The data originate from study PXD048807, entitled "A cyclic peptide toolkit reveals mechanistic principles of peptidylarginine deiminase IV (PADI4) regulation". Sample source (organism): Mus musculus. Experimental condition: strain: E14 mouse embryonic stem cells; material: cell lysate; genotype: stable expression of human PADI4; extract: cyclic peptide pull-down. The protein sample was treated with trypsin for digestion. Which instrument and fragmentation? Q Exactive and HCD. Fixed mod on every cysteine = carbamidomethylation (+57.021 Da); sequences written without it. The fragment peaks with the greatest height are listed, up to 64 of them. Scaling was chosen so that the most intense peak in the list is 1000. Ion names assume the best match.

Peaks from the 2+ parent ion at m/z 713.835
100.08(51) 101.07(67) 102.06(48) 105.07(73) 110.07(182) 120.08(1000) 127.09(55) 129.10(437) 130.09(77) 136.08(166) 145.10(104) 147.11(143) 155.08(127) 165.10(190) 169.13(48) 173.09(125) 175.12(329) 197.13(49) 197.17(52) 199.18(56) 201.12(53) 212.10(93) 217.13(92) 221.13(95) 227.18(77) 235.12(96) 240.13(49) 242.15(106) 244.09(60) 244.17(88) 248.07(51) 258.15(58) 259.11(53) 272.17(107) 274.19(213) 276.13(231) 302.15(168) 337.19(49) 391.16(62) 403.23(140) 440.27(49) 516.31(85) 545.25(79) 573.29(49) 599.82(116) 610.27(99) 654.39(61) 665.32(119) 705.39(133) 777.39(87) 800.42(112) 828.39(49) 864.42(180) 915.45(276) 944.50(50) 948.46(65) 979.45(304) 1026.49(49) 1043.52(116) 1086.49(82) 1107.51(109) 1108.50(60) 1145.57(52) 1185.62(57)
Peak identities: 175.12 -> y(1), 274.19 -> y(2), 403.23 -> y(3), 516.31 -> y(4), 777.39 -> y(6), 864.42 -> y(7), 979.45 -> y(8), 1107.51 -> y(9), 173.09 -> b(2), 800.42 -> y(7)-CH4SO, 915.45 -> y(8)-CH4SO, 545.25 -> y(9)-H2O++, 155.08 -> b(2)-H2O, 302.15 -> b(3)-H2O, 145.10 -> a(2), 391.16 -> int. FQD, 101.07 -> imm Q, 102.06 -> imm E, 120.08 -> imm F
Rank 1: ATFQDSNM(ox)LEVR
Probability correct: 99%
PTMs: oxidation on M8
Molecular formula: C59H95N17O22S
Theoretical neutral mass: 1425.6558 Da
Matched intensity: 47%
Bond coverage: 9 of 11
Protein's organism: Mus musculus